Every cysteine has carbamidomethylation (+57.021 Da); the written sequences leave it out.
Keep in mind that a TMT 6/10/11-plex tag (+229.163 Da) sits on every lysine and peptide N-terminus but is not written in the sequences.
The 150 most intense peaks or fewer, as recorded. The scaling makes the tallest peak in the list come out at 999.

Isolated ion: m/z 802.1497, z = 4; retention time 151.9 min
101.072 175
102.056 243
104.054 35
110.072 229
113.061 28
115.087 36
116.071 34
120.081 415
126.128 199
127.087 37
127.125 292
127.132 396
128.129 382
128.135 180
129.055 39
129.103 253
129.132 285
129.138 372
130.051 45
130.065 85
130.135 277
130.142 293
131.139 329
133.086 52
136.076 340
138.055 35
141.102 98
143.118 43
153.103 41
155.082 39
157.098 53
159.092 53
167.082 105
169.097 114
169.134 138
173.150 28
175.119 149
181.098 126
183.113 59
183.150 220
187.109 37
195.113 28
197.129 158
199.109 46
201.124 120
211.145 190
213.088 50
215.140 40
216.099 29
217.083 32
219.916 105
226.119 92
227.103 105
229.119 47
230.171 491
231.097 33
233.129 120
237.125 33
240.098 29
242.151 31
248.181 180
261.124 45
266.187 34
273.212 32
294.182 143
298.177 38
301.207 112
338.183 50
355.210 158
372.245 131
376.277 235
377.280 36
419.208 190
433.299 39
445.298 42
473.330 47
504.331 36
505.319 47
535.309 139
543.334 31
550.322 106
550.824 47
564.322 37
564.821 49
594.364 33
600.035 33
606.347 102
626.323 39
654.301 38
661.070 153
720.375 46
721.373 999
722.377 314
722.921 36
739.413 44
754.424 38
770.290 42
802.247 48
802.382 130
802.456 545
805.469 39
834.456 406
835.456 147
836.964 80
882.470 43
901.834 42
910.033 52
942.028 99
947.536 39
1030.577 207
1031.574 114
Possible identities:
1. AAYADLLTPLISKLS(ph)PY(ph)PSS(ph)PM(ox)R 30%
2. AAYADLLT(ph)PLISKLSPY(ph)PSS(ph)PM(ox)R 25%
3. AAYADLLT(ph)PLISKLS(ph)PYPSS(ph)PM(ox)R 15%
The fragments leave the site open.
Precursor neutral mass: 3204.570 Da
Peak assignments for the first candidate:
- 175.119: y1 +R
- 419.208: y3 +PM(ox)
- 770.290: y6 +PSS(ph)
- 301.207: b1 +A
- 372.245: b2 +A
- 535.309: b3 +Y
- 606.347: b4 +A
- 721.373: b5 +D
- 834.456: b6 +L
- 947.536: b7 +L
- 355.210: y3-CH4SO
- 1030.577: b8-H2O
- 273.212: a1
- 104.054: M immonium
- 136.076: Y immonium
- 230.171: tag ion
- 126.128: reporter ion
- 127.125: reporter ion
- 127.132: reporter ion
- 128.129: reporter ion
- 128.135: reporter ion
- 129.132: reporter ion
- 129.138: reporter ion
- 130.135: reporter ion
- 130.142: reporter ion
- 131.139: reporter ion
- 722.377: b5 13C
- 835.456: b6 13C
- 1031.574: b8-H2O 13C

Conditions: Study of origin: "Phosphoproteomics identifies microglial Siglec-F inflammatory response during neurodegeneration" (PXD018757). The sample is from Mus musculus. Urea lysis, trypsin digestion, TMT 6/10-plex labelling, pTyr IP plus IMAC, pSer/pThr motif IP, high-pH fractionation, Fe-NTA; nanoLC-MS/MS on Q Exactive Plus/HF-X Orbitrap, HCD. Experimental condition: method: TMT labelled, phosphopeptide enrichment, LC-MS/MS. The proteins underwent trypsin digestion. Dissociation method: HCD.